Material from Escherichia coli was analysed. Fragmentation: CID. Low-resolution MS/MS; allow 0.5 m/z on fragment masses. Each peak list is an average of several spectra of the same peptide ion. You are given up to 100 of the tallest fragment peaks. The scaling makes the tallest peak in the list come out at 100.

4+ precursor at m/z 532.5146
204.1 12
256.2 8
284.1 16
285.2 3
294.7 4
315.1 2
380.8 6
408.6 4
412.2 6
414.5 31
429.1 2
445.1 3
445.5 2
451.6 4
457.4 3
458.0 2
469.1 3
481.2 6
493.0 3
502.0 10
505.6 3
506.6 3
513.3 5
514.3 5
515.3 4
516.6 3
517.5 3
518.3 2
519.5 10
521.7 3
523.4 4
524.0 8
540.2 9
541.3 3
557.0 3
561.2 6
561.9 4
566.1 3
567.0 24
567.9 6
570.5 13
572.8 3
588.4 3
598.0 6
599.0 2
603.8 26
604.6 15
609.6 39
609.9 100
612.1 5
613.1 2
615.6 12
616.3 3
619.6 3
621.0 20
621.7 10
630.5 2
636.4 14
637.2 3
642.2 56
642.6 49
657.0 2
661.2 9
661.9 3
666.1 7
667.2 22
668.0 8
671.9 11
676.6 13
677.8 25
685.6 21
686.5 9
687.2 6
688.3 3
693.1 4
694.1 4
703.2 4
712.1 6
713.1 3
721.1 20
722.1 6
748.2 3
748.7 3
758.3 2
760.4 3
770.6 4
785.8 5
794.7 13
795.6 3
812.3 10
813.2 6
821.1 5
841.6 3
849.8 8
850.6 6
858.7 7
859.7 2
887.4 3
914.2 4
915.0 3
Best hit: PWQQFAETHNKGDRVEGK
Estimated confidence: 0.99
Theoretical neutral mass: 2126.0293 Da
Explained intensity: 30%
Bond coverage: 12 of 17
Peaks accounted for:
- y2, 204.1
- y5, 588.4
- y7, 760.4
- y9 2+, 502.0
- y10 2+, 570.5
- y11 2+, 621.0
- y11 3+, 414.5
- y12 2+, 685.6
- y13 2+, 721.1
- y14 2+, 794.7
- y16 3+, 615.6
- b2, 284.1
- b3, 412.2
- b4, 540.2
- b6, 758.3
- b7, 887.4
- b16 3+, 642.2
- b17 3+, 661.2
- a2, 256.2
- b4 13C, 541.3